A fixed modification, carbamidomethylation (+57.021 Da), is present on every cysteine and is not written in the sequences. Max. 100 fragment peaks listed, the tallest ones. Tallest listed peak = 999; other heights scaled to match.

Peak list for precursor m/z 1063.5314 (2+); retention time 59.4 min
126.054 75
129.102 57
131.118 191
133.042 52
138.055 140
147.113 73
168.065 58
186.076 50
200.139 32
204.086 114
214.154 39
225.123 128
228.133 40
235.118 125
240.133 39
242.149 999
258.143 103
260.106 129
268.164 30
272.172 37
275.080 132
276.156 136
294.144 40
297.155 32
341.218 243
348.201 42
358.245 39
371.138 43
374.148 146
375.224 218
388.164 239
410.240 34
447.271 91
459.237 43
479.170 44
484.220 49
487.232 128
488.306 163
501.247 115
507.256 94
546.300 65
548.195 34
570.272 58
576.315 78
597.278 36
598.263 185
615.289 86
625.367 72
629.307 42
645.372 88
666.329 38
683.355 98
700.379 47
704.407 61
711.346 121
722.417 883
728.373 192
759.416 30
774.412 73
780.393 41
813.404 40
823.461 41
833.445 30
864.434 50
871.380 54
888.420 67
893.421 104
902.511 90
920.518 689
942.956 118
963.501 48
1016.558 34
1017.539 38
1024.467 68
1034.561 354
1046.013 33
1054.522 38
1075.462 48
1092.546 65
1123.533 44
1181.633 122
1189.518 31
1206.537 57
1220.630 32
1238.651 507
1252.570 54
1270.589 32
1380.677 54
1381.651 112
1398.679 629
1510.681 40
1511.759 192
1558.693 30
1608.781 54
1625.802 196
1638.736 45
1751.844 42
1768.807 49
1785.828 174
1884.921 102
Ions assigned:
mz,ion
242.15,b2
722.42,y6
920.52,y8
1398.68,y12
1238.65,y11
1034.56,y9
341.22,b3
388.16,int(QVC)
375.22,y3
1625.80,y14
728.37,b6
1511.76,y13
598.26,b5-17
1785.83,y15
488.31,y4
374.15,int(VCN)
276.16,y2
275.08,int(CN)
260.11,int(VC)
487.23,int(VCNL)
225.12,b2-17
235.12,int(PH)
1181.63,y10
711.35,b6-17
942.96,y16^2
501.25,b4
1381.65,y12-17
893.42,y15^2
258.14,y2-18
1884.92,y16
447.27,int(PHLV)
902.51,y8-18
645.37,int(PTPHLV)
615.29,b5
576.32,int(PHLVE)
147.11,y1
625.37,y5
546.30,int(PTPHL)
704.41,y6-18
129.10,y1-18
1206.54,b10
1380.68,y12-18
1608.78,y14-17
871.38,b7-17
133.04,Imm-C(cam)
484.22,b4-17
1768.81,y15-17
1075.46,b9-17
700.38,a6
1638.74,b14
479.17,int(CGFN)
1751.84,b15
348.20,int(PHL)
823.46,y7
228.13,int(QV)
813.40,y14^2
214.15,a2
1017.54,y9-17
1054.52,precursor-18^2
597.28,b5-18
1016.56,y9-18
548.20,int(CNLC)
200.14,int(QV-28)
1220.63,y11-18
1189.52,b10-17
Putative IDs:
- LQVCNLCGFNPTPHLVEK (near certain)
Mods: only the fixed ones
Molecular formula: C93H148N26O27S2
Precursor error: +1.6 ppm
Source protein: Protein bassoon (Bsn, O88737)
Location: 489-506

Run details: Species listed for the study: Mus musculus and Rattus norvegicus. Sample conditions: material: brain plasma membrane-enriched fraction; genotype: TRPC1 knockout; treatment: affinity purification with anti-TRPC1 antibodies (1A+1B); extract: solubilised in ComplexioLyte CL-91. Cleavage enzyme: trypsin.